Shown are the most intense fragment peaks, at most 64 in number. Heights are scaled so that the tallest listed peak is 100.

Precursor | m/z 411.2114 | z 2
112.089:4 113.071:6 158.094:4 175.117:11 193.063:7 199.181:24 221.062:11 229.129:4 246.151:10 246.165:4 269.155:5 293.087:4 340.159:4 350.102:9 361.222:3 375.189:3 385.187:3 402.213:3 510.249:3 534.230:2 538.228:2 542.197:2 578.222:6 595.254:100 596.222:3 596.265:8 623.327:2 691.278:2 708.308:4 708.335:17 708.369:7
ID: LLSM[Oxidation]ADR
How sure: strong, 85%
Formula: C33H60N10O12S
Monoisotopic mass: 820.4113 Da
Precursor mass error: -3.7 ppm
Explained intensity: 62%
Cleavages seen: 3 of 6
Measured neutral mass: 820.408 Da
Residues the ladder does not order: S3-D6
Annotated peaks:
  175.12 y1
  595.25 y5
  708.34 y6
  158.09 y1-NH3
  578.22 y5-NH3
  199.18 a2
  402.21 precursor-H2O 2+
  112.09 imm. R-NH3

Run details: Recorded for this sample: organism: Mycobacterium bovis BCG; medium: Sauton medium; extract: SDS-PAGE gel band, in-gel trypsin digest. Proteins were proteolysed with trypsin. The instrument was TripleTOF 5600.